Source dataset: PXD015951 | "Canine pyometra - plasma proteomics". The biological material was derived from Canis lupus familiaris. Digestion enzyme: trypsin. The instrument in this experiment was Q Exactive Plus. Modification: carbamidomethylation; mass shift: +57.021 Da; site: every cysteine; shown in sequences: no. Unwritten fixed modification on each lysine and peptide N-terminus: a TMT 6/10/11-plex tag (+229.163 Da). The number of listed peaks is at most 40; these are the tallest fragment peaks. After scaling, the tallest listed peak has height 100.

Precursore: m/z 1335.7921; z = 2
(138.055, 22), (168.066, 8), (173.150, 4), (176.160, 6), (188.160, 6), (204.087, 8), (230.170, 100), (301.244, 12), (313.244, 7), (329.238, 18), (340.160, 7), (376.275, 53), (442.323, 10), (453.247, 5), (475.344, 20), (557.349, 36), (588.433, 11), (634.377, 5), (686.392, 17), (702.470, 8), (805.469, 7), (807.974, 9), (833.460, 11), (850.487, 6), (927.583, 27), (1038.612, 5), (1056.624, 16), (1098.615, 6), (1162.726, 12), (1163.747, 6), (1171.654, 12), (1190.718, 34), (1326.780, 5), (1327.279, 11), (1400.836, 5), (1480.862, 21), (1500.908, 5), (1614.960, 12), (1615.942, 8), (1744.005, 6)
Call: VLDEFKPLVDEPQNLVK
How sure: 99%
Molecular formula: C115[13C]12H207N24[15N]3O34 | Calculated mass: 2669.5612 Da | Neutral mass: 2669.570 Da | Order taken from the database: P7-V9, P12-Q13
Fragment annotation:
- tag ion, 230.170
- a(1), 301.244
- b(1), 329.238
- internal PQN, 340.160
- y(1), 376.275
- b(2), 442.323
- internal PQNL, 453.247
- y(2), 475.344
- b(3), 557.349
- y(3), 588.433
- internal EFK, 634.377
- b(4), 686.392
- y(4), 702.470
- a(5), 805.469
- b(10)^2, 807.974
- b(5), 833.460
- y(6), 927.583
- y(7)-H2O, 1038.612
- y(7), 1056.624
- b(15)^2, 1098.615
- a(6), 1162.726
- y(8), 1171.654
- b(6), 1190.718
- prec-H2O^2, 1326.780
- prec-NH3^2, 1327.279
- y(11), 1480.862
- b(10), 1614.960
- b(11), 1744.005